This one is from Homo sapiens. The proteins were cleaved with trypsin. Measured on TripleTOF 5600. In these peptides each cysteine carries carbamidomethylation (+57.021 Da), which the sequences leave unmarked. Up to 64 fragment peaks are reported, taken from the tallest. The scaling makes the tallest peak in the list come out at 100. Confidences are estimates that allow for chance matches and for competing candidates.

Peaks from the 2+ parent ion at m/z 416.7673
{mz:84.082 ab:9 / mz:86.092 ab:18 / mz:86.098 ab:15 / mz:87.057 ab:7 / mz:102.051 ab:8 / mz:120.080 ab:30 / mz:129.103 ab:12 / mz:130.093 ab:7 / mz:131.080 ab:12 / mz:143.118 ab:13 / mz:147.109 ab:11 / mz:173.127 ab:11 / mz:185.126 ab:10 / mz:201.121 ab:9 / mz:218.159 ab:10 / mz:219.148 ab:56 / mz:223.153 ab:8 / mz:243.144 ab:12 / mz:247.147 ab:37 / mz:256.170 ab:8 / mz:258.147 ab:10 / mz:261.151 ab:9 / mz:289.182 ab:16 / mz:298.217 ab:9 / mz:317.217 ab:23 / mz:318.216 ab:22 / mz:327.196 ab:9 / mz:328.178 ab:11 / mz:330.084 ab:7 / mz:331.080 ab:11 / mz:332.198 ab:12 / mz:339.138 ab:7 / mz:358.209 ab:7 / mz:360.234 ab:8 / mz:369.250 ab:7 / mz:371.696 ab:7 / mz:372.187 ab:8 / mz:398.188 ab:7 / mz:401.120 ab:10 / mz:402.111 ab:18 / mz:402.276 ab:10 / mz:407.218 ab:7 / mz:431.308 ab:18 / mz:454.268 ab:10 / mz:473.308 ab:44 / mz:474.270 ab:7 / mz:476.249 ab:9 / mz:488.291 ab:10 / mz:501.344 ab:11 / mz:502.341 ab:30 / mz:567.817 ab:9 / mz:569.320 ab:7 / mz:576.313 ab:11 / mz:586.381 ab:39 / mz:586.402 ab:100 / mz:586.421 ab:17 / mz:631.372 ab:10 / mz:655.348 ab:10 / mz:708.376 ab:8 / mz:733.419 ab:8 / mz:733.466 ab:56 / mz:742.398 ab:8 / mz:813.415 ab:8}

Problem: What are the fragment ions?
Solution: 84.082 Imm-K-NH3 | 86.098 Imm-L/I | 120.080 Imm-F | 129.103 y1-H2O | 201.121 y2-NH3 | 219.148 a2 | 247.147 b2 | 256.170 int ALA | 289.182 y3 | 298.217 int LAL | 360.234 b3 | 402.276 y4 | 473.308 y5 | 586.402 y6 | 733.466 y7

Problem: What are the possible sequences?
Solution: VFLALAAK
Assignment confidence: 98%

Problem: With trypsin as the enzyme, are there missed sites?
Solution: None present.

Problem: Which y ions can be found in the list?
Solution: y3, y4, y5, y6 and y7.